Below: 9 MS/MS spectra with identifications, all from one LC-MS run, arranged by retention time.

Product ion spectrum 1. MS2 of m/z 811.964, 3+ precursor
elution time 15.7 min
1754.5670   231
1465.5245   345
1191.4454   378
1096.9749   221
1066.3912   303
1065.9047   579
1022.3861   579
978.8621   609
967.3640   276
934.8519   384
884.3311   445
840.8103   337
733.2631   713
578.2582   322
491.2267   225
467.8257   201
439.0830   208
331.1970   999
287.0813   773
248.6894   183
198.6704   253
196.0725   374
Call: GSC(+57.02)SSSTSSQGGC(+57.02)SHNC(+57.02)DSC(+57.02)PSK (90%)
Matched peaks:
mz,ion
331.1970,y3
491.2267,y4
578.2582,y5
967.3640,y8
1191.4454,y10
1465.5245,y13
733.2631,y13^2
840.8103,y15^2
884.3311,y16^2
934.8519,y17^2
287.0813,b3-18

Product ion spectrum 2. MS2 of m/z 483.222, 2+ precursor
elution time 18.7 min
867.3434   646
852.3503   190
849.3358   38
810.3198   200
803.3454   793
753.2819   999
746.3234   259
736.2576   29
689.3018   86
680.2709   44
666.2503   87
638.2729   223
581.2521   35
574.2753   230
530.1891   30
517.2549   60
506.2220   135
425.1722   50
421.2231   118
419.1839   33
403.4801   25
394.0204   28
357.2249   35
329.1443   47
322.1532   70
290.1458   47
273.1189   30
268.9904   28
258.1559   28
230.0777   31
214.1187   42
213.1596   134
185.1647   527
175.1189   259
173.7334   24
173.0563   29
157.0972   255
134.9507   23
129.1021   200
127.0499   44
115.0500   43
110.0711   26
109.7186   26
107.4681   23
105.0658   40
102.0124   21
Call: IVSC(+57.02)SEDR (99%)
Matched peaks:
mz,ion
175.1189,y1
290.1458,y2
419.1839,y3
506.2220,y4
666.2503,y5
753.2819,y6
852.3503,y7
213.1596,b2
273.1189,y2-17
736.2576,y6-17
185.1647,a2
Apparently also in the isolation window: VGGDGC(+57.02)VM(+15.99)R/2 at m/z 483.71, with b2 157.0972, b3 214.1187, y2 322.1532, b4 329.1443, y3 421.2231, y4 581.2521, y5 638.2729, y7 810.3198, y8 867.3434

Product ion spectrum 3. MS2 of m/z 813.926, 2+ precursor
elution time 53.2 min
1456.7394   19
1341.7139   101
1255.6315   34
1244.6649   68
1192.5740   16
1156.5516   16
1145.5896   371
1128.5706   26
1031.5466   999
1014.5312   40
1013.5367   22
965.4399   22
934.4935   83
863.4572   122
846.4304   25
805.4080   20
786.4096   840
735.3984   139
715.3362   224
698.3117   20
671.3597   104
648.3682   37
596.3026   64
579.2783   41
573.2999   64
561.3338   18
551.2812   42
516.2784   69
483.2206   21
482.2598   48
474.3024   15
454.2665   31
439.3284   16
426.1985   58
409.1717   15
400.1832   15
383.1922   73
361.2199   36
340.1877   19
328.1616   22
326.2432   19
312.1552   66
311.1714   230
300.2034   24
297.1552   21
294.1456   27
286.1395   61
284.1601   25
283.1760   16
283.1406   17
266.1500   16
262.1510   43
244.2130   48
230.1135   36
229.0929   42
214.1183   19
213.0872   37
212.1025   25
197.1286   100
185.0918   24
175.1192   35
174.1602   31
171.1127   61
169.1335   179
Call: GIDPVNPAQSSSIVSR (99%)
Matched peaks:
mz,ion
175.1192,y1
262.1510,y2
361.2199,y3
474.3024,y4
561.3338,y5
648.3682,y6
735.3984,y7
863.4572,y8
934.4935,y9
1031.5466,y10
516.2784,y10^2
1145.5896,y11
573.2999,y11^2
1244.6649,y12
1341.7139,y13
671.3597,y13^2
1456.7394,y14
171.1127,b2
286.1395,b3
383.1922,b4
482.2598,b5
596.3026,b6
846.4304,y8-17
1013.5367,y10-18
1128.5706,y11-17
579.2783,b6-17
454.2665,a5
805.4080,prec-17^2
169.1335,PV-28 internal
185.0918,DP-28 internal
197.1286,PV internal
212.1025,NP internal
213.0872,DP internal
214.1183,VN internal
283.1406,NPA internal
297.1552,PAQ internal
311.1714,PVN internal
312.1552,DPV internal
426.1985,DPVN internal

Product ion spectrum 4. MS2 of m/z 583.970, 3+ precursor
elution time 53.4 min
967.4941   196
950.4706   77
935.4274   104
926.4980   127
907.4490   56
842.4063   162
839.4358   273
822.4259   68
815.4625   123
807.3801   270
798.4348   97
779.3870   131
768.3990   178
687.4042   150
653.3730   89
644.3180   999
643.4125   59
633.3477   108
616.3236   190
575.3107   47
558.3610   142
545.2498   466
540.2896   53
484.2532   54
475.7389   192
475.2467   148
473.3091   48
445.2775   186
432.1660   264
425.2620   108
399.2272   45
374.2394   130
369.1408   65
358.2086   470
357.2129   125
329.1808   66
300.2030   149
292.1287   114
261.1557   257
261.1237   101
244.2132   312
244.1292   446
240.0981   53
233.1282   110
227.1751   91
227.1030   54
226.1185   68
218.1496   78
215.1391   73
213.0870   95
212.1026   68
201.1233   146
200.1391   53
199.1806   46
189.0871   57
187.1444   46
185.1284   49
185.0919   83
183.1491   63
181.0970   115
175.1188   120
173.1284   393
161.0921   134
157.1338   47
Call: RC(+57.02)DLVYQQEIALNK (99%)
Matched peaks:
mz,ion
261.1557,y2
374.2394,y3
445.2775,y4
558.3610,y5
687.4042,y6
815.4625,y7
432.1660,b3
545.2498,b4
644.3180,b5
807.3801,b6
244.1292,y2-17
357.2129,y3-17
798.4348,y7-17
399.2272,y7-18^2
926.4980,y8-17
616.3236,a5
779.3870,a6
157.1338,IA-28 internal
185.1284,IA internal
292.1287,YQ internal
Apparently also in the isolation window: SLQADLDHLR/2 at m/z 584.31, with y1 175.1188, b2 201.1233, b3 329.1808, y3 425.2620, y4 540.2896, y5 653.3730, y6 768.3990, y7 839.4358, y8 967.4941

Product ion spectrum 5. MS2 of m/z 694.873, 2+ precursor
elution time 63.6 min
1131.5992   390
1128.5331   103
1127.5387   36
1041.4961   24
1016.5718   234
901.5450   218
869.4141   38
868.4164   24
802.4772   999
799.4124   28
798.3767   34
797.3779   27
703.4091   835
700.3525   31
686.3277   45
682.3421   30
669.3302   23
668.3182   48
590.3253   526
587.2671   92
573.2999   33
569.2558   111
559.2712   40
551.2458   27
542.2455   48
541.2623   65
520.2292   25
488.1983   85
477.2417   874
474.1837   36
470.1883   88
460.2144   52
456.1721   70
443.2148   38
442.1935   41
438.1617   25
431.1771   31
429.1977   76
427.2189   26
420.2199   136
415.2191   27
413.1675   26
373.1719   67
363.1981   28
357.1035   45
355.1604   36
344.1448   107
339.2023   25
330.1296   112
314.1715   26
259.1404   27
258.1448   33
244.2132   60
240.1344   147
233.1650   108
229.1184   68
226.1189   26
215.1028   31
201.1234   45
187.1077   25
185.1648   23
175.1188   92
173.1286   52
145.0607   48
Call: GSIDDVVLIGGSTR (99%)
Matched peaks:
mz,ion
175.1188,y1
363.1981,y3
420.2199,y4
477.2417,y5
590.3253,y6
703.4091,y7
802.4772,y8
901.5450,y9
1016.5718,y10
1131.5992,y11
145.0607,b2
258.1448,b3
373.1719,b4
488.1983,b5
587.2671,b6
799.4124,b8
259.1404,y2-17
460.2144,y5-17
573.2999,y6-17
240.1344,b3-18
355.1604,b4-18
470.1883,b5-18
569.2558,b6-18
668.3182,b7-18
559.2712,a6
173.1286,SI-28 internal
187.1077,DV-28 internal
201.1234,SI internal
215.1028,DV internal
229.1184,ID internal
314.1715,DVV internal
330.1296,DDV internal
344.1448,IDD internal
429.1977,DDVV internal
431.1771,SIDD internal
443.2148,IDDV internal

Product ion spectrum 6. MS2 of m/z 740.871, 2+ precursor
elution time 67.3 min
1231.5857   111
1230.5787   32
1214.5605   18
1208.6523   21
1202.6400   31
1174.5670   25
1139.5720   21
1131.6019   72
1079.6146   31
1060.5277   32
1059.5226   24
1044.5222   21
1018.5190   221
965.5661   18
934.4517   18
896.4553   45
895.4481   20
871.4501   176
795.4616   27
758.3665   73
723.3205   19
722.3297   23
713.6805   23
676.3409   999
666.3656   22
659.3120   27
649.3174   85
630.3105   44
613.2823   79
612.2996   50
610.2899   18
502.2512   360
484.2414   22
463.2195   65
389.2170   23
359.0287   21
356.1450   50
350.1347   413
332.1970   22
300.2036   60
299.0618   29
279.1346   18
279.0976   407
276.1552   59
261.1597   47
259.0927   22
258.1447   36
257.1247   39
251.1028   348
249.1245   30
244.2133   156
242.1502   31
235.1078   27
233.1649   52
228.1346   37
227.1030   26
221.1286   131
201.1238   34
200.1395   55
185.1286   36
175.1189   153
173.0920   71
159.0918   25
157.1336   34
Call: DYALFLQQPEEK (99%)
Matched peaks:
mz,ion
276.1552,y2
502.2512,y4
630.3105,y5
758.3665,y6
871.4501,y7
1018.5190,y8
1131.6019,y9
1202.6400,y10
279.0976,b2
350.1347,b3
463.2195,b4
610.2899,b5
258.1447,y2-18
484.2414,y4-18
612.2996,y5-18
613.2823,y5-17
1059.5226,b9-17
251.1028,a2
157.1336,AL-28 internal
185.1286,AL internal
227.1030,PE internal
233.1649,LF-28 internal
235.1078,YA internal
242.1502,LQ internal
257.1247,QQ internal
259.0927,EE internal
261.1597,LF internal
332.1970,ALF internal
356.1450,PEE internal
389.2170,FLQ internal
1060.5277,b9-17 13C

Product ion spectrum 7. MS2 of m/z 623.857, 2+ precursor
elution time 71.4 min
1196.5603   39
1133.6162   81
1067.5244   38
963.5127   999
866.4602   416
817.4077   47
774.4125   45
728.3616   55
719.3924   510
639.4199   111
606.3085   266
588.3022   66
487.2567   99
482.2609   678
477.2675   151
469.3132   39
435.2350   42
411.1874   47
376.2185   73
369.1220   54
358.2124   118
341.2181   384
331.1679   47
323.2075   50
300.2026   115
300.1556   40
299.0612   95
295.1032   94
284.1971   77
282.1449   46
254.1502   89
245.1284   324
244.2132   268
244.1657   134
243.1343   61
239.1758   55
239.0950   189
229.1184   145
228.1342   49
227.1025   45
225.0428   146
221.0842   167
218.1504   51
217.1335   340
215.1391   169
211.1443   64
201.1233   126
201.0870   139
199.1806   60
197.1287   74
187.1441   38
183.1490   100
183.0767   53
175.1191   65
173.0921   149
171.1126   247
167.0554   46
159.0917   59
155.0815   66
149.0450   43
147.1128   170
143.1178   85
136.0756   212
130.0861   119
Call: IGIPFIETSAAK (99%)
Matched peaks:
mz,ion
147.1128,y1
218.1504,y2
376.2185,y4
477.2675,y5
606.3085,y6
719.3924,y7
866.4602,y8
963.5127,y9
482.2609,y9^2
1133.6162,y11
171.1126,b2
284.1971,b3
130.0861,y1-17
201.1233,y2-17
358.2124,y4-18
588.3022,y6-18
143.1178,a2
183.1490,IP-28 internal
211.1443,IP internal
215.1391,IE-28 internal
217.1335,PF-28 internal
243.1343,IE internal
245.1284,PF internal
487.2567,PFIE internal

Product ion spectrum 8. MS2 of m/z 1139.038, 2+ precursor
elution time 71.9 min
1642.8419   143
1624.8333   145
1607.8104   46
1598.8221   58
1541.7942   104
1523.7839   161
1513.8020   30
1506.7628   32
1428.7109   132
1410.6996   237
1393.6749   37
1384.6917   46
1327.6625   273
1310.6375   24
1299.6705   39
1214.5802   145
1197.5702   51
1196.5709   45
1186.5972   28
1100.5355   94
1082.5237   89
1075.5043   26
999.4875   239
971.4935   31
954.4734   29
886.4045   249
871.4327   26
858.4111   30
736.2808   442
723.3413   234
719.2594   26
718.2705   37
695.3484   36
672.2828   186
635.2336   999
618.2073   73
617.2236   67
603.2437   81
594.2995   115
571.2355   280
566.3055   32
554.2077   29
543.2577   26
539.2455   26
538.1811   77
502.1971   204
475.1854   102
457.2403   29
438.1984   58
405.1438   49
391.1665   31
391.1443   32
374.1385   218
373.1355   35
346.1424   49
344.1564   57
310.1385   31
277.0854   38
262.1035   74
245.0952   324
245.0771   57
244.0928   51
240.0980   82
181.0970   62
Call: ASNAIHEYLTNLTITPM(+15.99)EQD (99%)
Matched peaks:
mz,ion
262.1035,y2
391.1443,y3
538.1811,y4
635.2336,y5
736.2808,y6
344.1564,b4
457.2403,b5
594.2995,b6
723.3413,b7
886.4045,b8
999.4875,b9
1100.5355,b10
1214.5802,b11
1327.6625,b12
1428.7109,b13
1541.7942,b14
1642.8419,b15
244.0928,y2-18
245.0771,y2-17
373.1355,y3-18
571.2355,y5-64
617.2236,y5-18
618.2073,y5-17
672.2828,y6-64
718.2705,y6-18
719.2594,y6-17
1082.5237,b10-18
1196.5709,b11-18
1310.6375,b12-17
1410.6996,b13-18
1523.7839,b14-18
1624.8333,b15-18
566.3055,a6
695.3484,a7
858.4111,a8
971.4935,a9
1299.6705,a12
1513.8020,a14
245.0952,PM(+15.99) internal
277.0854,M(+15.99)E internal
346.1424,TPM(+15.99) internal
374.1385,PM(+15.99)E internal
405.1438,M(+15.99)EQ internal
475.1854,TPM(+15.99)E internal
502.1971,PM(+15.99)EQ internal
543.2577,IHEY internal
1197.5702,b11-18 13C

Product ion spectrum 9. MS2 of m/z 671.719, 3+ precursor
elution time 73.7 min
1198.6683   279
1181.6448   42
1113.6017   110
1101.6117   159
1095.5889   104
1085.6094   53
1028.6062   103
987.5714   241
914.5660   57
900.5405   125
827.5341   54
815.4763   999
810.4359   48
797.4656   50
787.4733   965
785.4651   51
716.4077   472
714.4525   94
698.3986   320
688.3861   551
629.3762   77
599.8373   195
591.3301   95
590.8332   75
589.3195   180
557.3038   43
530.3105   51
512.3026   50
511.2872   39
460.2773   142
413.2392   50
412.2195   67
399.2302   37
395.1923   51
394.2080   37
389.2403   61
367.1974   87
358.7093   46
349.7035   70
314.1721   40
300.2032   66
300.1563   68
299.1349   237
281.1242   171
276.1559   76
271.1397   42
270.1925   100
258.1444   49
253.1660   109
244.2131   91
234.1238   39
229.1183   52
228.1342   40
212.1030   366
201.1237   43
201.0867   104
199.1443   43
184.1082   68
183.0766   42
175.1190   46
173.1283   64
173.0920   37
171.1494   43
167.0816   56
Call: IRPYVSVPNSLVVEALEK (99%)
Matched peaks:
mz,ion
276.1559,y2
389.2403,y3
460.2773,y4
589.3195,y5
688.3861,y6
900.5405,y8
987.5714,y9
1101.6117,y10
1198.6683,y11
599.8373,y11^2
270.1925,b2
530.3105,b4
629.3762,b5
716.4077,b6
358.7093,b6^2
815.4763,b7
1113.6017,b10
557.3038,b10^2
258.1444,y2-18
1181.6448,y11-17
590.8332,y11-18^2
591.3301,y11-17^2
253.1660,b2-17
175.1190,b3-18^2
512.3026,b4-18
698.3986,b6-18
349.7035,b6-18^2
797.4656,b7-18
1095.5889,b10-18
1085.6094,a10
171.1494,VV-28 internal
173.0920,EA-28 internal
173.1283,SL-28 internal
183.0766,EA-18 internal
184.1082,PN-28 internal
199.1443,VV internal
201.0867,EA internal
201.1237,SL internal
212.1030,PN internal
229.1183,VE internal
281.1242,PNS-18 internal
299.1349,PNS internal
300.1563,VEA internal
314.1721,EAL internal
412.2195,PNSL internal
413.2392,VEAL internal
511.2872,PNSLV internal

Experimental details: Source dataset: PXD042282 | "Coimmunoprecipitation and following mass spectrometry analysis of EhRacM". Sample from Entamoeba histolytica HM-1:IMSS. The study asks which proteins bind the Rho small GTPase EhRacM, a negative regulator of macropinocytosis in Entamoeba histolytica. HA-tagged EhRacM and an empty HA vector (mock) were expressed in trophozoites, crosslinked, and immunoprecipitated with anti-HA. Three independent co-IP pairs were analysed by shotgun proteomics. Experimental condition: strain: HM-1:IMSS; material: trophozoites; genotype: HA-EhRacM overexpression; treatment: DSP crosslinking; medium: BIS medium; extract: anti-HA co-immunoprecipitation eluate. The proteins had been digested by trypsin. The measurements were made on Orbitrap Fusion Lumos.